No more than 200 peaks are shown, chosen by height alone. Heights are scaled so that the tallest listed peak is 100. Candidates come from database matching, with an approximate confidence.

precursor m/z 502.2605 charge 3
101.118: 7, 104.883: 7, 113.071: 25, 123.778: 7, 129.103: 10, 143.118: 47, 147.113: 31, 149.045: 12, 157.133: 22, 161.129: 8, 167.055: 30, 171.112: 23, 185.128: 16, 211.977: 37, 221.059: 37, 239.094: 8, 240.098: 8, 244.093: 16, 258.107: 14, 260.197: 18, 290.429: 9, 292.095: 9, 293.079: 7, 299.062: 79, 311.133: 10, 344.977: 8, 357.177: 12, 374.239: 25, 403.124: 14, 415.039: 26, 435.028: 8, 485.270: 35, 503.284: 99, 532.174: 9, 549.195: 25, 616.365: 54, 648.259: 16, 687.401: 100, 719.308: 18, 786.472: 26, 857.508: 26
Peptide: GM(+31.99)EQAVAVAIENLK, 0.85; alternatively another sequence or form, 0.15
Theoretical neutral mass: 1503.7603 Da | Precursor error: -0.4 ppm | Share of listed intensity explained: 60% | Backbone bonds with an ion: 9 of 13 | Measured neutral mass: 1503.760 Da
Annotated peaks:
147.113: y1
260.197: y2
374.239: y3
616.365: y5
687.401: y6
786.472: y7
857.508: y8
221.059: b2
549.195: b5
648.259: b6
719.308: b7
129.103: y1-H2O
485.270: y4-H2O
532.174: b5-NH3
143.118: internal AV-CO
157.133: internal AI-CO
171.112: internal AV
185.128: internal AI
240.098: internal EQ-H2O
244.093: internal EN
258.107: internal EQ
293.079: internal M(+31.99)E
357.177: internal IEN

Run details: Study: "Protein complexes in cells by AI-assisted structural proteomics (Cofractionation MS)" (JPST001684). The sample under study is from Bacillus subtilis subsp. subtilis str. 168. Experimental condition: strain: 168. Enzyme: trypsin. What were the spectra measured on? Q Exactive.